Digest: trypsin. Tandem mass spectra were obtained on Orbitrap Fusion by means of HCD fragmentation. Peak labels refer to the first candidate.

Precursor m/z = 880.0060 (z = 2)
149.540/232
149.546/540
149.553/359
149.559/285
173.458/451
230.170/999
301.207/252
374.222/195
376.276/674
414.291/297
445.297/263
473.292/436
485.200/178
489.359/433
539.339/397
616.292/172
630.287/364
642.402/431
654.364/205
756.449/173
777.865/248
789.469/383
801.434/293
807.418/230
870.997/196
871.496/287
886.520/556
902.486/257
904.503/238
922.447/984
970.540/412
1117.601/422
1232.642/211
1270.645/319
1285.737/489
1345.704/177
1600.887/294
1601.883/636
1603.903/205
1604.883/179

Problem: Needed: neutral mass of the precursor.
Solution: Applying (m/z − 1.00728) × 2 yields 1757.997 Da.

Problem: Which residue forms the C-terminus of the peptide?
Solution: Lysine, symbol K.

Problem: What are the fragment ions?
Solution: 376.276: y1, 489.359: y2, 789.469: y5, 904.503: y6, 1117.601: y8, 1232.642: y9, 1345.704: y10, 301.207: b1, 414.291: b2, 642.402: b4, 756.449: b5, 970.540: b7, 1270.645: b10, 870.997: prec-H2O²⁺, 871.496: prec-NH3²⁺, 230.170: intact tag

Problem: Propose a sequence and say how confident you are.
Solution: [+229.1629]-ALLDNVDANDLK[+229.1629] 0.99

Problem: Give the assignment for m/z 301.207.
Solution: m/z 301.207: b1, the first residue (A), charge 1+.

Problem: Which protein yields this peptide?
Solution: Ral GTPase-activating protein subunit alpha-2 (RALGAPA2, Q2PPJ7), residues 33 to 44.